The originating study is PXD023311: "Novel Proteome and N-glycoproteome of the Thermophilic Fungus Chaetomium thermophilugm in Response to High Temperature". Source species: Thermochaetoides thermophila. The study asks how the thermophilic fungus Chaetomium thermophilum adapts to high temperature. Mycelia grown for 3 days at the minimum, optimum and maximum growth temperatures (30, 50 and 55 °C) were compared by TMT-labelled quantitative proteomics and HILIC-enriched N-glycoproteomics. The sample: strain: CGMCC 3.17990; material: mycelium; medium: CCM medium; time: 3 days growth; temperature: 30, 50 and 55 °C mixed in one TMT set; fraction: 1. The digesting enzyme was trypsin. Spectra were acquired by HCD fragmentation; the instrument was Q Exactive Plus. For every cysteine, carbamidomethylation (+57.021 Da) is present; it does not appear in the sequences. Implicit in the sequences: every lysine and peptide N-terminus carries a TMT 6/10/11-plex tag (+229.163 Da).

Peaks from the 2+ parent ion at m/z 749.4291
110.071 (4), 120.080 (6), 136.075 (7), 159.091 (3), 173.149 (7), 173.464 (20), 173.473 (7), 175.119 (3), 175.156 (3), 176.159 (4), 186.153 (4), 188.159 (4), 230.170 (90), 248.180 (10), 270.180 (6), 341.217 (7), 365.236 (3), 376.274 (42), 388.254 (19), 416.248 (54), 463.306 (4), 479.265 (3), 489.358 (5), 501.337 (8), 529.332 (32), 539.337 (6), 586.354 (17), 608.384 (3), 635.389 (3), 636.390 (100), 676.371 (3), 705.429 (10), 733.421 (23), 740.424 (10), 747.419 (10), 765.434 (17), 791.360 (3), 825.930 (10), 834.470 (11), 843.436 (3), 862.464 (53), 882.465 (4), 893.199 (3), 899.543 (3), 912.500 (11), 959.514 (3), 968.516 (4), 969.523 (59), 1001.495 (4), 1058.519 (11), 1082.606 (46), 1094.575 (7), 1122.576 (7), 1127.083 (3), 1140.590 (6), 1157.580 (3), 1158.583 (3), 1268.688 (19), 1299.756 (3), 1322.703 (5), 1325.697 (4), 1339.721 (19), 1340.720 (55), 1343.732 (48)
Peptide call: WLGFEPYK (near certain, 99%)
Modified residues: only the fixed ones | Molecular formula: C69[13C]8H110N12[15N]2O16 | Theoretical neutral mass: 1496.8433 Da | Precursor error: +0.2 ppm | Matched intensity: 67% | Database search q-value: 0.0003 | From protein: glutamine--tRNA ligase (CTHT_0030930, G0S470) | Location: 173-180 | Species: Chaetomium thermophilum | Residues the ladder does not order: none
Marked peaks: 376.27 = y(1) | 539.34 = y(2) | 636.39 = y(3) | 765.43 = y(4) | 912.50 = y(5) | 969.52 = y(6) | 1082.61 = y(7) | 416.25 = b(1) | 529.33 = b(2) | 586.35 = b(3) | 733.42 = b(4) | 862.46 = b(5) | 959.51 = b(6) | 1122.58 = b(7) | 747.42 = y(4)-H2O | 388.25 = a(1) | 501.34 = a(2) | 705.43 = a(4) | 834.47 = a(5) | 740.42 = parent-H2O++ | 120.08 = immonium F | 136.08 = immonium Y | 159.09 = immonium W | 230.17 = whole tag